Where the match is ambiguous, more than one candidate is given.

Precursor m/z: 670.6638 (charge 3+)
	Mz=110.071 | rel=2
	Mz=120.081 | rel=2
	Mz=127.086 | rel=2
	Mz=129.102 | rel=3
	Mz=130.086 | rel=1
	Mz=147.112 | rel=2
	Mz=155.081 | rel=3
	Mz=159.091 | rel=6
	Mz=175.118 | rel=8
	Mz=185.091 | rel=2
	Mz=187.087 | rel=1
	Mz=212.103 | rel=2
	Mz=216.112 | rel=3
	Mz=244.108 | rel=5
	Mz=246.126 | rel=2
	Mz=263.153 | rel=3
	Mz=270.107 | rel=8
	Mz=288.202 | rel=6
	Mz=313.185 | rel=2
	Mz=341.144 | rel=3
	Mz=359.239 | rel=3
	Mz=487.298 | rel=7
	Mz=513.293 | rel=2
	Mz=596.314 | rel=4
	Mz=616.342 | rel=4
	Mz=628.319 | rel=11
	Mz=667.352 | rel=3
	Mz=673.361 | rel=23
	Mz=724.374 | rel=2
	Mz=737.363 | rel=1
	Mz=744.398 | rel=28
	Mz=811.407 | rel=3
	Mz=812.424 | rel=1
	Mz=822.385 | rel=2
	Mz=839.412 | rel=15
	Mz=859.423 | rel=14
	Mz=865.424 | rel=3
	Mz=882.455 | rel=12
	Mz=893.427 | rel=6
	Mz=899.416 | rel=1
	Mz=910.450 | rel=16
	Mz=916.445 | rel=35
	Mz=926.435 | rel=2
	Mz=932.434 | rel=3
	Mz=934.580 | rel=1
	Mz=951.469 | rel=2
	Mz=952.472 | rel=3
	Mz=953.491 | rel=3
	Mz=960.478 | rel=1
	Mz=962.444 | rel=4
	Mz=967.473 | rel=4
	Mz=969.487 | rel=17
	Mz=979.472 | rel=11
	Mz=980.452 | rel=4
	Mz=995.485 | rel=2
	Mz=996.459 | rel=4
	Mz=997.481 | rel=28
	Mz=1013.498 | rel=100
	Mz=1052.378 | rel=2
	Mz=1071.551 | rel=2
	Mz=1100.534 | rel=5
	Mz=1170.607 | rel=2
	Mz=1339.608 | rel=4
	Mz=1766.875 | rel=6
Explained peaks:
- y1+, 175.118
- y2+, 288.202
- y3+, 359.239
- y4+, 487.298
- y5+, 616.342
- y6+, 673.361
- y7+, 744.398
- y8+, 859.423
- y9+, 916.445
- y10+, 1013.498
- y11+, 1100.534
- y17+, 1766.875
- b2+, 244.108
- b4+, 513.293
- b5+, 628.319
- b7+, 839.412
- b8+, 910.450
- b9+, 997.481
- y9-NH3+, 899.416
- y10-H2O+, 995.485
- b7-NH3+, 822.385
- b8-NH3+, 893.427
- b9-H2O+, 979.472
- b9-NH3+, 980.452
- a2+, 216.112
- a8+, 882.455
- a9+, 969.487
- int. PG-CO, 127.086
- int. PG, 155.081
- int. SP, 185.091
- int. PN, 212.103
- int. PGD, 270.107
- int. QAI, 313.185
- int. PGDA, 341.144
- imm(W), 159.091
Plausible peptides:
- GWLRDPNASPGDAGEQAIR	firm, 99%
Modified residues: none
Elemental formula: C85H132N28O29
Theoretical neutral mass: 2008.9715 Da
Share of listed intensity explained: 85%
Protein's organism: Mus musculus

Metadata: Source species: Mus musculus. Heart proteins fractionated into myofilament and cytoplasmic fractions; digestion on S-Trap 96-well plates following the manufacturer's protocol; LC-MS/MS on a Q Exactive. Conditions of this sample: material: heart. Cleaved with trypsin. Spectra from Q Exactive.